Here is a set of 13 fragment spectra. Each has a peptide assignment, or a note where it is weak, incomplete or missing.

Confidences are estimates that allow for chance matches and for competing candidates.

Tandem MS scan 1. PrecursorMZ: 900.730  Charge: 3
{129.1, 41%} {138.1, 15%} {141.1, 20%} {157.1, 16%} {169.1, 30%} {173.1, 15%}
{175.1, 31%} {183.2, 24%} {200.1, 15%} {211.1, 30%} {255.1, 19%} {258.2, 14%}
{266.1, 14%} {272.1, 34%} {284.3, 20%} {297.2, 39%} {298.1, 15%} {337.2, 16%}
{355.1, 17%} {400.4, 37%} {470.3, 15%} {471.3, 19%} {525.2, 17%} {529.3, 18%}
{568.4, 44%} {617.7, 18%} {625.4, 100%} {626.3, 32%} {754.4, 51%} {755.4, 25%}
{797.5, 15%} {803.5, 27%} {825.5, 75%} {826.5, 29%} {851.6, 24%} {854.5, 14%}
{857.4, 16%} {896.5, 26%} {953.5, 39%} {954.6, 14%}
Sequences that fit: unknown

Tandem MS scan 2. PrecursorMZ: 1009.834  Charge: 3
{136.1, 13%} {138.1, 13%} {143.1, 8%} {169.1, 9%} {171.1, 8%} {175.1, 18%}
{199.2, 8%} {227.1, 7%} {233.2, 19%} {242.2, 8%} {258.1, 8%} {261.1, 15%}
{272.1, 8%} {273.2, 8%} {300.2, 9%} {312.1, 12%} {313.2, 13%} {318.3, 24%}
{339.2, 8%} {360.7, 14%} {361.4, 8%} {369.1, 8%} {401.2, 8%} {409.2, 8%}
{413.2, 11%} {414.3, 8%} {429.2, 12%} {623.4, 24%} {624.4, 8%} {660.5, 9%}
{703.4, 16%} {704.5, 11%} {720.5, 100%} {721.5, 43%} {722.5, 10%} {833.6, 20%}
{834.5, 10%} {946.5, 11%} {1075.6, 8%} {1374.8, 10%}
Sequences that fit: no reliable match

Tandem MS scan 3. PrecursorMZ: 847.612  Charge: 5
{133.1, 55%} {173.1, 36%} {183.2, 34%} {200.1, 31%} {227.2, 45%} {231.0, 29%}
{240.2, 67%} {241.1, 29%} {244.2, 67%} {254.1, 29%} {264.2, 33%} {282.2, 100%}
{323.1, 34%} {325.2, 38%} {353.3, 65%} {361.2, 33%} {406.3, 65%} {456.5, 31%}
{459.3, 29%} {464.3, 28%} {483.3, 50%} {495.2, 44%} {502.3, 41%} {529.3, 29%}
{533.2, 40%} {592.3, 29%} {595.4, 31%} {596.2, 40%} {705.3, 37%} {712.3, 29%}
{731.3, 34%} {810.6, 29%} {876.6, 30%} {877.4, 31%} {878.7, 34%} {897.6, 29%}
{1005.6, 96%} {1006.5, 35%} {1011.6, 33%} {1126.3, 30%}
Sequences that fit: none found

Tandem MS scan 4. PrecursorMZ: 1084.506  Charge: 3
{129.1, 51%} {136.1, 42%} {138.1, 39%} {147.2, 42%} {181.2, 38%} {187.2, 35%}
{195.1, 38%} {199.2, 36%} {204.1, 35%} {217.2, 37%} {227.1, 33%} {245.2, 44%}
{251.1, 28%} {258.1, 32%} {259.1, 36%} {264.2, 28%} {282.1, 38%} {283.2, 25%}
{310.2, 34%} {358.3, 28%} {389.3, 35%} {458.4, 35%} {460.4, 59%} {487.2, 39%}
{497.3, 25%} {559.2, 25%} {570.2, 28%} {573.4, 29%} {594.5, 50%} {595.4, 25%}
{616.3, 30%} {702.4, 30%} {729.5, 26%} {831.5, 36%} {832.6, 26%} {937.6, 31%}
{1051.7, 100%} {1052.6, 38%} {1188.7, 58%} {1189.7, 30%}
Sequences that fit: no confident match

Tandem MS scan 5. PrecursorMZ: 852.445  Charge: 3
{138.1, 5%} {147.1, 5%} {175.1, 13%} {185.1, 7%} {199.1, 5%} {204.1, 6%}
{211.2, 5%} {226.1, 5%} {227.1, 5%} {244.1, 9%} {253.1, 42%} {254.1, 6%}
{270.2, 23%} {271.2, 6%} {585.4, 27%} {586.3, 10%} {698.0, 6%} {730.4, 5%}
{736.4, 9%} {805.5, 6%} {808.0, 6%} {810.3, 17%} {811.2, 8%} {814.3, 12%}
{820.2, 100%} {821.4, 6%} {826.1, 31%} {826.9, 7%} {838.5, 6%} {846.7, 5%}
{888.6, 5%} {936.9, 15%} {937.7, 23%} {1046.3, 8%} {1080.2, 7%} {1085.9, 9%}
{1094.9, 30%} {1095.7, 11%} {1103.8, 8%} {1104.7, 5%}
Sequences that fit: not identified

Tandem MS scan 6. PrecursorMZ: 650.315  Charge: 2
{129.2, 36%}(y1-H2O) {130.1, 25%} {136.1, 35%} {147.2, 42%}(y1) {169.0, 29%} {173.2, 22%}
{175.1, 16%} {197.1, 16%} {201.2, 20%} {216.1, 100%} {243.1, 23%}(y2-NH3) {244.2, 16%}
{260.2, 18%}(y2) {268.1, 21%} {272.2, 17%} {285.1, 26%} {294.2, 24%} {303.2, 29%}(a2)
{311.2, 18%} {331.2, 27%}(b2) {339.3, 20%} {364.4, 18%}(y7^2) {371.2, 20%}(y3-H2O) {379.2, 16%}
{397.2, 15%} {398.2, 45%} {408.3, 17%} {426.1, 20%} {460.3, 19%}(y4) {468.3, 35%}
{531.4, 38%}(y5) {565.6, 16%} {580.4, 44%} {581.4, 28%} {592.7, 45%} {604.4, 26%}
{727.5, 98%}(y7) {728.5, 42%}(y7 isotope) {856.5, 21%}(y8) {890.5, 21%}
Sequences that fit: {"YS(+79.97)LEPVAAELK": "fairly high, 90%", "Y(+79.97)SLEPVAAELK": "very low, 5%"}
Positional isomers that this scan does not fully resolve.
Chemical formula: C56H91N12O21P

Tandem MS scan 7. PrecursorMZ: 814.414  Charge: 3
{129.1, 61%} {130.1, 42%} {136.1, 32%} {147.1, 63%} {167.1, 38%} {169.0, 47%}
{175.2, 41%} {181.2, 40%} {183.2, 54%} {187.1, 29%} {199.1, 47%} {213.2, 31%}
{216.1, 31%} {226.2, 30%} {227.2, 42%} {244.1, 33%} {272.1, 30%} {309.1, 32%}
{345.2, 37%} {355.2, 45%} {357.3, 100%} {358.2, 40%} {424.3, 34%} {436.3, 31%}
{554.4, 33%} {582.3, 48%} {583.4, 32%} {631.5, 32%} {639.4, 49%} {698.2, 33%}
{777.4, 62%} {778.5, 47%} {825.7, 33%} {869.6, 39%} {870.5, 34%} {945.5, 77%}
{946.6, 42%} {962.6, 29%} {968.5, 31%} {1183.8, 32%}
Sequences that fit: unidentified

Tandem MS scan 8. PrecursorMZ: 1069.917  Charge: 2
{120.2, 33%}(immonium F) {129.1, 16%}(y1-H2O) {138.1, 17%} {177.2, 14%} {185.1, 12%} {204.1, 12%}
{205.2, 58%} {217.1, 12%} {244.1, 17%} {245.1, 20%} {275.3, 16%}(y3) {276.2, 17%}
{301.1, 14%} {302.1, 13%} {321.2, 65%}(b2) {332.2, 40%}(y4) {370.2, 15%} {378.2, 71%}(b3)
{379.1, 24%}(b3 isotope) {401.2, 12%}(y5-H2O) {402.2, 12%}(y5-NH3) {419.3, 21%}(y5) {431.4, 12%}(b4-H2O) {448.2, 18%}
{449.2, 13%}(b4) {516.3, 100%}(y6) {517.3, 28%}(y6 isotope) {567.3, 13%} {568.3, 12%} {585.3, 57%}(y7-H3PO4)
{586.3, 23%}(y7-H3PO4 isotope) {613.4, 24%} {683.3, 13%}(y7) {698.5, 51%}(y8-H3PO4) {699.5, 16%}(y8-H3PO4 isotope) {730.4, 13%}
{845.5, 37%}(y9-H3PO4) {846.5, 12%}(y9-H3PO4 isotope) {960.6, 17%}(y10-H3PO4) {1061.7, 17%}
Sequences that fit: {"(+42.01)-MFGAGDEDDTDFLS(+79.97)PSGGAK": "high, 98%"}
Chemical formula: C87H128N21O38PS

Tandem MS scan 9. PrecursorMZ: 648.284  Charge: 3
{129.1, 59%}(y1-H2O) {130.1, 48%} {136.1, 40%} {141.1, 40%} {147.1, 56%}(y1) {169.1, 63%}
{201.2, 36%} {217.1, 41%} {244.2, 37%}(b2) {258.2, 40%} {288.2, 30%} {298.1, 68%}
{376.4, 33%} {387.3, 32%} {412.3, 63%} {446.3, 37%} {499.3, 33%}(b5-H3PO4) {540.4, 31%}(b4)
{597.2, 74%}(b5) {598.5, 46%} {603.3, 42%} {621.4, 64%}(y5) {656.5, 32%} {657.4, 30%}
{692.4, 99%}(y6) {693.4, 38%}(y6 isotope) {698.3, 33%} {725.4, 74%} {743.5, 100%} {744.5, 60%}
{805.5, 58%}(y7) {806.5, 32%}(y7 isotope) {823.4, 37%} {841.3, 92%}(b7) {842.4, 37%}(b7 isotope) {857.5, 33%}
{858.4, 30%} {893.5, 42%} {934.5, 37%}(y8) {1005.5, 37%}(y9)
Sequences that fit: {"KDS(+79.97)EGPFPAEIATDEEK": "high, 99%"}
Chemical formula: C80H124N19O35P

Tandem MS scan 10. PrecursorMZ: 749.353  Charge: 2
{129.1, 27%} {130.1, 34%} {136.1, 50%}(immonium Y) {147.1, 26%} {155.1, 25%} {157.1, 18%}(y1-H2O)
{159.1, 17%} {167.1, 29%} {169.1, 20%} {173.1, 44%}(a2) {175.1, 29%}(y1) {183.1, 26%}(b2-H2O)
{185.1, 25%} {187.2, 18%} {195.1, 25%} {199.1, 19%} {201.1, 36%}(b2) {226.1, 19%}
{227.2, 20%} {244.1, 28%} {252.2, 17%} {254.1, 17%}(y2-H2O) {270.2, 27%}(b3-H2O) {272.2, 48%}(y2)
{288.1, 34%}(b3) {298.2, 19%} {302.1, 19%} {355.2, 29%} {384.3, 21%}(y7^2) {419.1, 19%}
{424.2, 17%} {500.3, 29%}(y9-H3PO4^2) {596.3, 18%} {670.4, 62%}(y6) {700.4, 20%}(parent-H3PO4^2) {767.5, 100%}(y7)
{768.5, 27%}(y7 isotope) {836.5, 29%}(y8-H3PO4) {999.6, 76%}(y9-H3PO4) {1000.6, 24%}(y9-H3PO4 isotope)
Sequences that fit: {"EASLYS(+79.97)PPSTLPR": "high, 99%"}
Chemical formula: C63H101N16O24P

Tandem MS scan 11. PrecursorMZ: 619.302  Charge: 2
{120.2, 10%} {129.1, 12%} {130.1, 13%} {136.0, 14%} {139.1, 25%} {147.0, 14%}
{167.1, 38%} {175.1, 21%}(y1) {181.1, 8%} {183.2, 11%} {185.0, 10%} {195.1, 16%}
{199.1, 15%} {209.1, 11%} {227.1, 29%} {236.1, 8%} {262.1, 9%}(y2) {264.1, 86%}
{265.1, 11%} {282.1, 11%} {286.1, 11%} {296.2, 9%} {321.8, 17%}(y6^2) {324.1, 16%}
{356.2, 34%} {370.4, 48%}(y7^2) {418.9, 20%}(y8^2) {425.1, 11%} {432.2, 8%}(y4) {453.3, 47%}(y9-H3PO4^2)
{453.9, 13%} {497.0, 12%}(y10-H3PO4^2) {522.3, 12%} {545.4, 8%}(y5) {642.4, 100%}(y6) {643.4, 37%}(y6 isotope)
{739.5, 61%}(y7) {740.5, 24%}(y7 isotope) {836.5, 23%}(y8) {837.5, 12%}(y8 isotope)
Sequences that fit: {"FSS(+79.97)PPPLAVSR": "fairly high, 95%", "FS(+79.97)SPPPLAVSR": "very low, 5%"}
Positional isomers that this scan does not fully resolve.
Chemical formula: C53H85N14O18P

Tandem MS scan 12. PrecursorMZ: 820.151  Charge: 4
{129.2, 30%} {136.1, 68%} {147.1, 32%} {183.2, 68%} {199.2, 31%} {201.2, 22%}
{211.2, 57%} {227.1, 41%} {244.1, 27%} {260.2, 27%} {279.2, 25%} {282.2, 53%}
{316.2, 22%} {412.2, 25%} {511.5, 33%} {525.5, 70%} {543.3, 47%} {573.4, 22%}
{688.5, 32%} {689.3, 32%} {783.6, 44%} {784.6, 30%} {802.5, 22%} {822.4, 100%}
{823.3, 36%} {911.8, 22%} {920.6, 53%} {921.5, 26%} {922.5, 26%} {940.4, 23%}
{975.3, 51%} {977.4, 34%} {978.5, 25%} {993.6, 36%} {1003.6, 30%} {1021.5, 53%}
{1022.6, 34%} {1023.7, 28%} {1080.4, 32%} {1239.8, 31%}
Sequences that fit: not identified

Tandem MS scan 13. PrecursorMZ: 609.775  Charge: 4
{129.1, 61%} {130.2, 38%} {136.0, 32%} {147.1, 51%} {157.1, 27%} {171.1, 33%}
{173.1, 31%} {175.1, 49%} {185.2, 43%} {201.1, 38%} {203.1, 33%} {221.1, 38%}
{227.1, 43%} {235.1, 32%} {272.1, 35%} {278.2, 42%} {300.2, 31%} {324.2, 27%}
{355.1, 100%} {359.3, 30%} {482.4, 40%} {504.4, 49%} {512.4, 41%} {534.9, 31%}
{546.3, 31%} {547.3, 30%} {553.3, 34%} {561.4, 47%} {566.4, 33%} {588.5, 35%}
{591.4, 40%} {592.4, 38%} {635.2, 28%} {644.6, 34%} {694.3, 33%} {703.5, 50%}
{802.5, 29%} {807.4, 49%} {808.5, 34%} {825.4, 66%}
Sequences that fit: unidentified

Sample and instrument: The sample was taken from Mus musculus. Analysis was carried out on Orbitrap Fusion Lumos. MS2 resolution: low (0.5 m/z tolerance).